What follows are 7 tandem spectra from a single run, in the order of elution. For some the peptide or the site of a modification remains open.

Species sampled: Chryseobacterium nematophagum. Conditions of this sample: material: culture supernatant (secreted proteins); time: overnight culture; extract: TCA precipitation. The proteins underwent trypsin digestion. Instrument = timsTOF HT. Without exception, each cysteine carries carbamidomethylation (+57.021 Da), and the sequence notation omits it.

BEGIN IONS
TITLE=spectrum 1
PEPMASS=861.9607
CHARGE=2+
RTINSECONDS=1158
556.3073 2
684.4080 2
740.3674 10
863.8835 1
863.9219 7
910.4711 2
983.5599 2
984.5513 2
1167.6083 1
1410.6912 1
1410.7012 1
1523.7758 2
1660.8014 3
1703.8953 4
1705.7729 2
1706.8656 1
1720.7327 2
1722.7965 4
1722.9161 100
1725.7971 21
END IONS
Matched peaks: none
Putative peptide: no reliable match

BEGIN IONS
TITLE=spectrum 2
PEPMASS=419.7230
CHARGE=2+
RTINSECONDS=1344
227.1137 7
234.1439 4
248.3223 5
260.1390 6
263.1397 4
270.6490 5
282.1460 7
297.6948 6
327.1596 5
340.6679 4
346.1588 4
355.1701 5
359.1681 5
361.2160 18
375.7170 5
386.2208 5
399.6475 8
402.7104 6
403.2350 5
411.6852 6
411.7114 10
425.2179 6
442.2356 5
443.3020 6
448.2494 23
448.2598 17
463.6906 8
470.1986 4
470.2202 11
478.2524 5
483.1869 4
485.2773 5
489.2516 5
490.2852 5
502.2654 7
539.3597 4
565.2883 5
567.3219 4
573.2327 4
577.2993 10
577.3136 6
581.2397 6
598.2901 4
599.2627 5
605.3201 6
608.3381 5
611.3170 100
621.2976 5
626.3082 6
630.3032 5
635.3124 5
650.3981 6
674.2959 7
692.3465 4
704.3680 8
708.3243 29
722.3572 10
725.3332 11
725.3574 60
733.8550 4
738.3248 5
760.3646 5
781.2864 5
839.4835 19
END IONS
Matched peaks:
361.2160  y3
448.2494  y4
611.3170  y5
725.3574  y6
577.2993  b5
708.3243  y6-NH3
Putative peptide: LNYSVSR
Conf.: strong, 90%
Monoisotopic mass: 837.4345 Da

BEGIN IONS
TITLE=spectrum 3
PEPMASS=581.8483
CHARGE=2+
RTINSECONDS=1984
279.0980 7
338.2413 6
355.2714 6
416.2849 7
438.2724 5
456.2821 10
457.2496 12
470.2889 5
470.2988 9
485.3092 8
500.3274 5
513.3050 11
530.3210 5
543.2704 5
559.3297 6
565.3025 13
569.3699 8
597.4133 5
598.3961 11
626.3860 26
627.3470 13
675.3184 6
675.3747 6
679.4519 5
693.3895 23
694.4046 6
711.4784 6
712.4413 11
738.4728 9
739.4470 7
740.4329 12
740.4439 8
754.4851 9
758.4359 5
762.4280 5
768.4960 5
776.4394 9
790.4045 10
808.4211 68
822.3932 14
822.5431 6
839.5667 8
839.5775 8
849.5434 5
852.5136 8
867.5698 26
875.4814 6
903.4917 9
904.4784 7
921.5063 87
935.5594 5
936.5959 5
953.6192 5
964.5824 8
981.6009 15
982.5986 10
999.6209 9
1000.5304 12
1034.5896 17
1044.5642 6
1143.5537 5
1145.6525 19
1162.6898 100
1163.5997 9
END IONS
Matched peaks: none
Putative peptide: not identified

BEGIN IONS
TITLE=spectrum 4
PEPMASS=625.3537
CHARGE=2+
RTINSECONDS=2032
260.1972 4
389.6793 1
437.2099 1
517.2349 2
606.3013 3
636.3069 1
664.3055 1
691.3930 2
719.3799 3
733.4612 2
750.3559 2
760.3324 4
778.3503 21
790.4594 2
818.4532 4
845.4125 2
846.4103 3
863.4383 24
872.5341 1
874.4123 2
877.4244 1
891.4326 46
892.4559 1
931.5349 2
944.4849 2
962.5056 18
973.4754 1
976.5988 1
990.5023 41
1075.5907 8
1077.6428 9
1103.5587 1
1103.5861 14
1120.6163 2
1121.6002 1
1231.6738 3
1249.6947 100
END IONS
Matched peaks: none
Putative peptide: unassigned

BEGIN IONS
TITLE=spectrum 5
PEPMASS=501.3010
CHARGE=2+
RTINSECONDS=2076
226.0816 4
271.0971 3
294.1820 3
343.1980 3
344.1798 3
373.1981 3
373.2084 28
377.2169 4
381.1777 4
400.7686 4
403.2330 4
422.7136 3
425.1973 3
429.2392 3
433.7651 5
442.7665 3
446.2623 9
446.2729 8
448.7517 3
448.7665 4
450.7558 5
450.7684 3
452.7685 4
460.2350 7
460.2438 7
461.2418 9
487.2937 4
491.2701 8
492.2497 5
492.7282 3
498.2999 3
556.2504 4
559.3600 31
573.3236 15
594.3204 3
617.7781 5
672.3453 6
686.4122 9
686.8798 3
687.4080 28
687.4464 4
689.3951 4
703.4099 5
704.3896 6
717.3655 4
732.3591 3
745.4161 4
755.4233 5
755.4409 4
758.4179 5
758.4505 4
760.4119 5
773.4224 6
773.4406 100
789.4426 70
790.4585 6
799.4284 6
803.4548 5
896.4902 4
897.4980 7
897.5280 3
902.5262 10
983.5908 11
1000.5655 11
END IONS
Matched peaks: none
Putative peptide: no peptide assigned
A peptide near this m/z would explain some peaks: NISLLSPEK, 2+, precursor 500.79. Ions: y3 373.2084, y4 460.2438, y5 573.3236, y6 686.4122, y7 773.4406

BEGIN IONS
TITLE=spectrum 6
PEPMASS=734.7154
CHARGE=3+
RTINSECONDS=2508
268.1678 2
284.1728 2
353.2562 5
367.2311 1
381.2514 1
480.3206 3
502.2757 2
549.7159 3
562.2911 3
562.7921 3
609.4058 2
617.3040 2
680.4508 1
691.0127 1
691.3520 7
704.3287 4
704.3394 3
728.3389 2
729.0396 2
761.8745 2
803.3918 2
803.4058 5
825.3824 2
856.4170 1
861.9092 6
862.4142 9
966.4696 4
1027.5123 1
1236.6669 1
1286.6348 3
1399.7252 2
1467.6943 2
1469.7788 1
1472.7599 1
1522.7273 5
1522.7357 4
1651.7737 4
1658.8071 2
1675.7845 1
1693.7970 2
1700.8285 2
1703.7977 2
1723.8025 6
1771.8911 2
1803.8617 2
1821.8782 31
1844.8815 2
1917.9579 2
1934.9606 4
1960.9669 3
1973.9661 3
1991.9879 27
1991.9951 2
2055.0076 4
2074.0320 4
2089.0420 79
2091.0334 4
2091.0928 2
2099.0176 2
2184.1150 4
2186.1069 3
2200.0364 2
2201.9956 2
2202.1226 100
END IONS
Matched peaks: none
Putative peptide: unassigned

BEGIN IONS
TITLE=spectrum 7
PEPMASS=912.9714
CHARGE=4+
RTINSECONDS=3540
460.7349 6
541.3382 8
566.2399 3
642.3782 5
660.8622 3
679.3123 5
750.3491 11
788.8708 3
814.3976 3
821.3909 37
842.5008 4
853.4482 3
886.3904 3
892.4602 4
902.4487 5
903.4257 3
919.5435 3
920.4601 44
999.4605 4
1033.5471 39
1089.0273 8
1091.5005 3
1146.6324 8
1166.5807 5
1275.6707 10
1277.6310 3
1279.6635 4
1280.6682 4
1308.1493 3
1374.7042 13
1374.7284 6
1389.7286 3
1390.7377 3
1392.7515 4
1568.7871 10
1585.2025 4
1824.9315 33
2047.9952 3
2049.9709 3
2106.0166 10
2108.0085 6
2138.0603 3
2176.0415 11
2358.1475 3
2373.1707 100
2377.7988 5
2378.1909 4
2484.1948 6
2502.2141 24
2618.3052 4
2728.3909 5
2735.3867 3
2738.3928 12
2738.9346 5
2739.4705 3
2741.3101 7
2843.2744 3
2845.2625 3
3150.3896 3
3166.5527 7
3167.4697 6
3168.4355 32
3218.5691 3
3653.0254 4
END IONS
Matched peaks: none
Putative peptide: not identified